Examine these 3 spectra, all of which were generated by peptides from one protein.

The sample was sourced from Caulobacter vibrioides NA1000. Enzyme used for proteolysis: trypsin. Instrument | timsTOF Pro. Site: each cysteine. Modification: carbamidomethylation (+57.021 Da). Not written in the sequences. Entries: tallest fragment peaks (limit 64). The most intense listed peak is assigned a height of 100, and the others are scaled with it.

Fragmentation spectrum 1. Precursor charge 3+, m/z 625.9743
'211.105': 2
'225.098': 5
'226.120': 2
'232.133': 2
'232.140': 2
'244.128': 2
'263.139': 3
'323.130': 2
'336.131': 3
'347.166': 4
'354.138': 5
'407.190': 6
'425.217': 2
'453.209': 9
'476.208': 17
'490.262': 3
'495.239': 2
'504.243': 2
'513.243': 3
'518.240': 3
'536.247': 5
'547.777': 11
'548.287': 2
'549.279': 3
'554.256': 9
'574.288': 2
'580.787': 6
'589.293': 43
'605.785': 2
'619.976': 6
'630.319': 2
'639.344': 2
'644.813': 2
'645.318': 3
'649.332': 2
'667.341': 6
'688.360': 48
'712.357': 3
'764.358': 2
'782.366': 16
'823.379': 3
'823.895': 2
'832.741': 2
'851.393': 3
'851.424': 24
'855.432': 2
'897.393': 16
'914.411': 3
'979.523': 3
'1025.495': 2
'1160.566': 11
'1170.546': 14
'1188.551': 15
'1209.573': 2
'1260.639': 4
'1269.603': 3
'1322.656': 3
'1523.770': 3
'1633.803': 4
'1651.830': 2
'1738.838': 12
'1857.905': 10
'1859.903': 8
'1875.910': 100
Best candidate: HSEVTLDDKYVLEDGR
Chance of being right: 0.99
What each peak is:
- b2, 225.10
- y2, 232.14
- int DK, 244.13
- int YV, 263.14
- b3-H2O, 336.13
- y3, 347.17
- b3, 354.14
- int DKY, 407.19
- b4, 453.21
- y4, 476.21
- y8²⁺, 490.26
- b9-H2O²⁺, 504.24
- b9²⁺, 513.24
- b5-H2O, 536.25
- y9²⁺, 547.78
- b5, 554.26
- y5, 589.29
- p-H2O³⁺, 619.98
- a6, 639.34
- b6-H2O, 649.33
- b6, 667.34
- y6, 688.36
- y12²⁺, 712.36
- b7-H2O, 764.36
- b7, 782.37
- b15²⁺, 851.39
- y7, 851.42
- b8, 897.39
- y8, 979.52
- b9, 1025.50
- b10-H2O, 1170.55
- b10, 1188.55
- y10, 1209.57
- b11-H2O, 1269.60
- y11, 1322.66
- y14-H2O, 1633.80
- y15, 1738.84
- p, 1875.91

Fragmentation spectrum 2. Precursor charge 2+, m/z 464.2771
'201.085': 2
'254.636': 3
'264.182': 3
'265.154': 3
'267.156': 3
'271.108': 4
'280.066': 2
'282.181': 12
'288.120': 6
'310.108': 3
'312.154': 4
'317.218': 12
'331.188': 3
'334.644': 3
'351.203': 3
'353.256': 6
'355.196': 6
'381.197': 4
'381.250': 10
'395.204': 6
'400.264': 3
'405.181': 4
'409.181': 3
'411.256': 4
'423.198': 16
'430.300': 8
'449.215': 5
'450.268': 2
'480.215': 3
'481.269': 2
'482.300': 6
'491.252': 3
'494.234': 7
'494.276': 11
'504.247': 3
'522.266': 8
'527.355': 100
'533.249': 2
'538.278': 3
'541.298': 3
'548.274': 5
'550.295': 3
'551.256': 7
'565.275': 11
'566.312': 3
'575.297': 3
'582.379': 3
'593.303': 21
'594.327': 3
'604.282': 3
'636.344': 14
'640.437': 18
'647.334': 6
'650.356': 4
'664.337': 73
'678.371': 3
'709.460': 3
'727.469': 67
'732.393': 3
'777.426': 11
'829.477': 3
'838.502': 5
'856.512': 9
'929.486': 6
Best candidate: AESLPLAVK
Chance of being right: 0.99
What each peak is:
- b2, 201.09
- y5²⁺, 264.18
- int PLA, 282.18
- b3, 288.12
- y3, 317.22
- int PLAV, 381.25
- int SLPL, 411.26
- y4, 430.30
- y5, 527.36
- y6, 640.44
- y7-H2O, 709.46
- y7, 727.47
- y8-H2O, 838.50
- y8, 856.51

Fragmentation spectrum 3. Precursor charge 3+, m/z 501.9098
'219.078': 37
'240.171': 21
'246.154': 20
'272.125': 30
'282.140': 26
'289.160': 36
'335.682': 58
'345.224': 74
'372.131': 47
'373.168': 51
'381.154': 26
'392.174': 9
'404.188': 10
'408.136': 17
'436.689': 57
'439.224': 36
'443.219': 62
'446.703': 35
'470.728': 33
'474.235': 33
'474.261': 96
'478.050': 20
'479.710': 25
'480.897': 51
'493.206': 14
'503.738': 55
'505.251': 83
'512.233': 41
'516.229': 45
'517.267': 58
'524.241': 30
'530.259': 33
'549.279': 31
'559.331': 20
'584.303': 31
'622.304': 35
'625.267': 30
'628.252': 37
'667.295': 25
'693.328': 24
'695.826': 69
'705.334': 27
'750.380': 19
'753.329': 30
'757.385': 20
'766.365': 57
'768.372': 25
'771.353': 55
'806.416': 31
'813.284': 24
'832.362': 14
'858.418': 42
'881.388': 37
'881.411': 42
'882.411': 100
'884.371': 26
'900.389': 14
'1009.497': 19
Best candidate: LM[Oxidation]AYKDEYEVAR
Chance of being right: 0.99
What each peak is:
- y2, 246.15
- y3, 345.22
- y4, 474.26
- y8²⁺, 505.25
- y10²⁺, 622.30
- y11²⁺, 695.83
- y6, 766.37
- y7, 881.41
- y8, 1009.50

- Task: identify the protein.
  2-oxoacid ferredoxin oxidoreductase Vor (vor, A0A0H3CCR2).

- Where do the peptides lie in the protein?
  HSEVTLDDKYVLEDGR (3-18), LMAYKDEYEVAR (994-1005), AESLPLAVK (1103-1111).

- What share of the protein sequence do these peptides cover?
  37 out of 1146 residues (3%).